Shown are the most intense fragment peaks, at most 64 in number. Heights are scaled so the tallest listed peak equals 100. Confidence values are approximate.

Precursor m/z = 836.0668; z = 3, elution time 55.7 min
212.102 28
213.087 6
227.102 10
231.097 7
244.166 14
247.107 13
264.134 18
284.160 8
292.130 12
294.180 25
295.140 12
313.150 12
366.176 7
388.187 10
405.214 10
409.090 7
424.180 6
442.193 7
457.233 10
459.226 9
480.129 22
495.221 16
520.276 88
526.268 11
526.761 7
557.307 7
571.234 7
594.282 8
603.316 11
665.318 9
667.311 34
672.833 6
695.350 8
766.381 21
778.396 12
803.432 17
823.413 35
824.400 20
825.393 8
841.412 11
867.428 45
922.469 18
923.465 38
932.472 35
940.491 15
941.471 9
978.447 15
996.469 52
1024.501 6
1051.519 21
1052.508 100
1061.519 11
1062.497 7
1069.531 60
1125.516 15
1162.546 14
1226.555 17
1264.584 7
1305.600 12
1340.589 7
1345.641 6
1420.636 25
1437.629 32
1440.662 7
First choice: QYLAVHEVEPNTEETVM(ox)PEFK
Match confidence: 0.99
PTMs: oxidation on M17
Molecular formula: C111H168N26O38S
Theoretical neutral mass: 2505.1734 Da
Cleavages seen: 14 of 20
Protein match: Uncharacterized protein (SMACR_08759, A0A8S8ZF92)
Residues: 215-235
Precursor neutral mass: 2505.179 Da
Residues whose order the peaks leave open: Q1-Y2, A4-E7, P18-E19, F20-K21
What each peak is:
212.102 28 int(PN)
213.087 6 int(TE-H2O)
227.102 10 int(EP)
231.097 7 int(TE)
244.166 14 none
247.107 13 none
264.134 18 a2+
284.160 8 none
292.130 12 b2+
294.180 25 y2+
295.140 12 int(PNT-H2O)
313.150 12 int(PNT)
366.176 7 int(VHE)
388.187 10 b3-NH3+
405.214 10 b3+
409.090 7 none
424.180 6 none
442.193 7 int(EPNT)
457.233 10 none
459.226 9 b4-NH3+
480.129 22 none
495.221 16 int(HEVE)
520.276 88 y4+
526.268 11 b9-H2O++
526.761 7 b9-NH3++
557.307 7 b5-H2O+
571.234 7 int(PNTEE)
594.282 8 none
603.316 11 y5-CH4SO+
665.318 9 none
667.311 34 y5+
672.833 6 none
695.350 8 b6-NH3+
766.381 21 y6+
778.396 12 none
803.432 17 y7-CH4SO+
823.413 35 b7-H2O+
824.400 20 b7-NH3+
825.393 8 none
841.412 11 b7+
867.428 45 y7+
922.469 18 b8-H2O+
923.465 38 b8-NH3+
932.472 35 y8-CH4SO+
940.491 15 b8+
941.471 9 none
978.447 15 y8-H2O+
996.469 52 y8+
1024.501 6 none
1051.519 21 b9-H2O+
1052.508 100 b9-NH3+
1061.519 11 y9-CH4SO+
1062.497 7 none
1069.531 60 b9+
1125.516 15 y9+
1162.546 14 none
1226.555 17 y10+
1264.584 7 none
1305.600 12 none
1340.589 7 y11+
1345.641 6 none
1420.636 25 y12-NH3+
1437.629 32 none
1440.662 7 none

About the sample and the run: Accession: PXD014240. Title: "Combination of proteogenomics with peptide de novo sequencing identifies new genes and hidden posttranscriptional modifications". Origin (species): Sordaria macrospora. Recorded for this sample: strain: R19027 (wild type); genotype: wild type; genome: PRJNA391581; material: mycelium; time: 7 days; medium: BMM liquid medium; method: trypsin digestion, pH 8. Enzyme: trypsin.